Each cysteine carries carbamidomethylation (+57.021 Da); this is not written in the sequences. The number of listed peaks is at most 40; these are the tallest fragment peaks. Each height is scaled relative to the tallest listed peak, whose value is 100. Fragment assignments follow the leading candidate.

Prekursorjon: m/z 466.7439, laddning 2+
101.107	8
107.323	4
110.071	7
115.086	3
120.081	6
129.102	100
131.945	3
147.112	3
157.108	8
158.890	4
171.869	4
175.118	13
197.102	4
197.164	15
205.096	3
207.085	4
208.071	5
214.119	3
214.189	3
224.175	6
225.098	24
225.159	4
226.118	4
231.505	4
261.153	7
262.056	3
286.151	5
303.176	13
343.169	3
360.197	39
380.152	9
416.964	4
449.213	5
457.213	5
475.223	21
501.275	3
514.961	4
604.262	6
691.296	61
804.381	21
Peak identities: y6 (691.296); y3 (360.197); y4 (475.223); y7 (804.381); y2 (303.176); y1 (175.118); y1-18 (157.108); a1 (101.107); b2-18 (224.175); y5 (604.262); y2-17 (286.151); y4-18 (457.213); b2-17 (225.159); y3-17 (343.169); a2 (214.189)
Potential peptides:
1) KISEN[Deamidated]GQR, 0.99
PTMs: deamidation on N5
Molecular formula: C37H65N13O15
Precursor error: +1.0 ppm
Bonds covered: 7 of 7
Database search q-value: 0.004
Measured neutral mass: 931.473 Da
Order not shown by the fragments: none

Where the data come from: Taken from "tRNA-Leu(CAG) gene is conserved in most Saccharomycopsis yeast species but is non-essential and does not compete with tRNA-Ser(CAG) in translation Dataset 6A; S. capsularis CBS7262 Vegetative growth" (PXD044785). The material is from Saccharomycopsis capsularis. The sample: strain: CBS7262; material: cells; time: vegetative growth, 3 days; medium: YPD agar. Digestion enzyme: trypsin. Fragmentation: HCD; instrument: Q Exactive.